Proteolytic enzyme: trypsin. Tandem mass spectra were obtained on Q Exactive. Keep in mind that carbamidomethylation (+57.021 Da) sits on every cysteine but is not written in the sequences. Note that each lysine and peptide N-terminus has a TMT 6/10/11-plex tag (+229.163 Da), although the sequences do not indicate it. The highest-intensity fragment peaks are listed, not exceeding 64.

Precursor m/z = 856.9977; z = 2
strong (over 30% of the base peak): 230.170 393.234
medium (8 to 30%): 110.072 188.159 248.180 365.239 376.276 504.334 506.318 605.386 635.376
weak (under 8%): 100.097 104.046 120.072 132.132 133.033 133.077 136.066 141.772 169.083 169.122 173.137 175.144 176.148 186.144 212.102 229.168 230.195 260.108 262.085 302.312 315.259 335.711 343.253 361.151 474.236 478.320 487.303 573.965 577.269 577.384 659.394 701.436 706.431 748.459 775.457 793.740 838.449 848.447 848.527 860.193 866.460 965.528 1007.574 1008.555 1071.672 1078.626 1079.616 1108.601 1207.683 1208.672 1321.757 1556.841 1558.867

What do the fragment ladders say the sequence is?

In neutral form, the 2+ precursor at m/z 856.9977 has a mass of 1711.981 Da.

y ladder from the C-terminus, baseline water + proton = 19.018:
y1 376.276: +357.258 = K(+229.16)
y2 504.334: +128.058 = Q
y3 635.376: +131.042 = M
y4 748.459: +113.083 = L/I
y6 1007.574: +259.115 = tentatively C(+57.02) + V, or M + Q, order unknown
y8 1207.683: +200.109 = tentatively L/I + S, or T + V, order unknown
Final y -> MH+: 505.31 = tentatively L/I + Y, after taking off the terminal +229.16, order unknown

b series, read from the N-terminus, starting from a proton (1.007):
b1 393.234: +392.227 = Y with the terminal +229.16
b2 506.318: +113.084 = L/I
b3 605.386: +99.068 = V
b4 706.431: +101.045 = T
b5 866.460: +160.029 = C(+57.02)
b6 965.528: +99.068 = V
b7 1078.626: +113.098 = L/I
Final b -> MH+ less water: 616.35 = a gap of unknown composition

YIVTCVIMQK matches; calculated mass 1711.977 Da. Note that the steps do not separate L from I.

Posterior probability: 99%
Matched peaks: 230.17 is whole tag | 393.23 is b1 | 506.32 is b2 | 376.28 is y1 | 635.38 is y3 | 605.39 is b3 | 365.24 is a1 | 504.33 is y2 | 478.32 is a2 | 748.46 is y4 | 965.53 is b6 | 706.43 is b4 | 1108.60 is y7 | 866.46 is b5 | 361.15 is VTC internal | 1007.57 is y6 | 1207.68 is y8 | 1078.63 is b7 | 262.09 is TC internal | 474.24 is IVTC internal | 487.30 is y2-NH3 | 577.38 is a3 | 848.45 is b5-H2O | 260.11 is CV internal